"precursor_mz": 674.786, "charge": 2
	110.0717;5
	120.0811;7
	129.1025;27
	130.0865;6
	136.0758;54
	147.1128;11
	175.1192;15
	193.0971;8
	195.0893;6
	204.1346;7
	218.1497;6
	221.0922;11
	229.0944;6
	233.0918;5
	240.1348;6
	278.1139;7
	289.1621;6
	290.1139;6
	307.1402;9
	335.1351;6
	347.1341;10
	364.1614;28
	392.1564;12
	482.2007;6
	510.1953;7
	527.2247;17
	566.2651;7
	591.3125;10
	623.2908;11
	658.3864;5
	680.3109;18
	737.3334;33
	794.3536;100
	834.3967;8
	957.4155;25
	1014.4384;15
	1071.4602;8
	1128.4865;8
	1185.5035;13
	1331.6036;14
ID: YGGGGYGGGGGGYGGR
Conf.: high
Alternative assignments: none
Calculated mass: 1347.5592 Da; Explained intensity: 71%; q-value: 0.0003; Protein: Uncharacterized protein (LOC100834082, I1GL67); Residues: 121-136; Observed mass: 1347.557 Da; Stretches of unproven order: G11-Y13
Interpreted peaks:
* 794.35 = y10
* 136.08 = imm Y
* 737.33 = y9
* 364.16 = a5
* 957.42 = y11
* 680.31 = y8
* 1014.44 = y12
* 175.12 = y1
* 1185.50 = y15
* 392.16 = b5
* 221.09 = b2
* 623.29 = y7
* 307.14 = a4
* 1128.49 = y14
* 193.10 = a2
* 1071.46 = y13
* 566.27 = y6
* 278.11 = b3
* 229.09 = int GGGG
* 289.16 = y3
* 335.14 = b4

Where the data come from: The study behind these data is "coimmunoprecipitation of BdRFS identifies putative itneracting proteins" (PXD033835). Species: Brachypodium distachyon. Proteolysis was carried out with trypsin. The mass spectrometer was Q Exactive HF. Multiply charged fragments may be listed at their singly charged m/z, since the data were charge-deconvoluted.